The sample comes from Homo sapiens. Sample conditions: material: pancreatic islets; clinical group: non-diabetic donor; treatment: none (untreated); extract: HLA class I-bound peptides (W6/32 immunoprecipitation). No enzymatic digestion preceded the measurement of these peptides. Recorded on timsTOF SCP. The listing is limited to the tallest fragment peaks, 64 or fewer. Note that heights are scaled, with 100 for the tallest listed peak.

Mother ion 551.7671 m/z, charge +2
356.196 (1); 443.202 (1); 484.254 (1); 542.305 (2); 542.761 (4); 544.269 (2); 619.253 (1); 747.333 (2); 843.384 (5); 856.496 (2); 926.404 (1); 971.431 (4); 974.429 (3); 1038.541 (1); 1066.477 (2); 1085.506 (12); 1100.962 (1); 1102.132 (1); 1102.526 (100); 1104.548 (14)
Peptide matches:
* KMTEEQHSL [0.90]
Modified residues: none | Formula: C45H75N13O17S | Error: +6.5 ppm | Bond coverage: 5 of 8 | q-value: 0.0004 | Organism: Homo sapiens | Neutral mass: 1101.520 Da | Order not shown by the fragments: T3-E5, H7-S8
Fragment assignments: y(3) = 356.196; y(4) = 484.254; precursor-H2O++ = 542.761; b(6) = 747.333; y(7) = 843.384; b(8) = 971.431; y(8) = 974.429; precursor = 1102.526